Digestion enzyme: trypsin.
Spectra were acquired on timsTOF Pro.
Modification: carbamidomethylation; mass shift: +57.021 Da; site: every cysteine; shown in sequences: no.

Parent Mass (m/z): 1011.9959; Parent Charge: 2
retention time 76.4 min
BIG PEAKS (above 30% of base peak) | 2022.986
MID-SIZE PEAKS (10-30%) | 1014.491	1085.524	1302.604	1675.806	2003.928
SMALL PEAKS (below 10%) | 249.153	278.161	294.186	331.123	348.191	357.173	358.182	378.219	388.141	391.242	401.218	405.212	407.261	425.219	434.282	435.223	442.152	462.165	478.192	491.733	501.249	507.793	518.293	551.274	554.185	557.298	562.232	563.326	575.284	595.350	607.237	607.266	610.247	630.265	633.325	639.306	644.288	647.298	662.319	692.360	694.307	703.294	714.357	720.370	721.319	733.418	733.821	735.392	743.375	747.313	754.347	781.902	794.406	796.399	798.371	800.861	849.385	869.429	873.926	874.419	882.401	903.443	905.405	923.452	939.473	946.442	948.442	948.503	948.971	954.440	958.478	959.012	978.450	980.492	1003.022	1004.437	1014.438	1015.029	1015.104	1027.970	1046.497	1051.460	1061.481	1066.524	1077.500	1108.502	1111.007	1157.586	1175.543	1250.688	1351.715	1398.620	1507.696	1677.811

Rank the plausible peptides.
YIALGDSFAAGYSDNALFK (0.99)

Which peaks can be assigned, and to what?
294.19 y2+, 407.26 y3+, 794.41 y7+, 1014.49 y9+, 1085.52 y10+, 1675.81 y16+, 873.93 y17++, 348.19 b3+, 518.29 b5+, 633.33 b6+, 720.37 b7+, 1066.52 b11+, 939.47 y8-H2O+, 692.36 a7+, 2022.99 precursor+

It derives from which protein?
G-D-S-L family lipolytic protein (SAMN05444388_10812, A0A1M5R563), residues 42 to 60.

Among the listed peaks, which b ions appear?
b3, b5, b6, b7 and b11.